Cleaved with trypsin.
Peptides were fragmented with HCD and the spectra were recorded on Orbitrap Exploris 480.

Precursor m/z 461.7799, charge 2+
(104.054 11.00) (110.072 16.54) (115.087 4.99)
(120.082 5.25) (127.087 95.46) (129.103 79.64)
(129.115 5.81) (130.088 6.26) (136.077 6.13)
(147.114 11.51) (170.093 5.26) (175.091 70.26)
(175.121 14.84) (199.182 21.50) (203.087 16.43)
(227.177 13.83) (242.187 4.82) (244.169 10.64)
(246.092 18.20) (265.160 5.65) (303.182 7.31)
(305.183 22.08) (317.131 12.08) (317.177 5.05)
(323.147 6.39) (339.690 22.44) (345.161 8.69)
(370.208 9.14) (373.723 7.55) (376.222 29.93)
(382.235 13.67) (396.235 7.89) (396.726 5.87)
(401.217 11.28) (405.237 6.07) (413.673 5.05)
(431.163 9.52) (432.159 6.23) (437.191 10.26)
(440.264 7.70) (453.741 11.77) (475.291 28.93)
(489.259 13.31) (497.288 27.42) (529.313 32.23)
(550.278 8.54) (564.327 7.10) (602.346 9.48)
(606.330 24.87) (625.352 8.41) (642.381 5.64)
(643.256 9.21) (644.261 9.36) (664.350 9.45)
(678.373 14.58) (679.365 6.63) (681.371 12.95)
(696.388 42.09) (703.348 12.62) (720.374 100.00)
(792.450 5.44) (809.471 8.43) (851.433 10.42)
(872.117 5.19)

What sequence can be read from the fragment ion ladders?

A precursor at m/z 461.7799 with charge 2+ means a neutral mass of 921.545 Da.

y series, C-terminal end first, starting from the mass of water plus a proton (19.018):
y1 175.121: +156.103 = R
y 440.264: +265.143 = a gap (could be H + K, in either order)
y 497.288: +57.024 = G
y 625.352: +128.064 = Q
y 696.388: +71.036 = A
y 809.471: +113.083 = L/I
Gap from the last y ion to MH+: 113.08 = L/I

Sequence with mass gaps: LLAQG[265.143 Da]R. L = Leu or Ile.

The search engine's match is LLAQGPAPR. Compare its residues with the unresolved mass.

Gap 265.143 -> PAP (265.143)
The whole peptide comes to 921.540 Da, against 921.545 measured.

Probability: 99%
Peak identities: 129.115 is imm R, 175.121 is y1, 199.182 is a2, 227.177 is b2, 396.726 is y8-NH3(2+), 405.237 is y8(2+), 440.264 is y4, 497.288 is y5, 625.352 is y6, 679.365 is y7-NH3, 696.388 is y7, 792.450 is y8-NH3, 809.471 is y8
Looks chimeric with: AMNMVASAK, charge 2, m/z 461.73; its peaks: 147.114 is y1, 203.087 is b2, 305.183 is y3, 317.131 is b3, 376.222 is y4, 475.291 is y5, 606.330 is y6, 720.374 is y7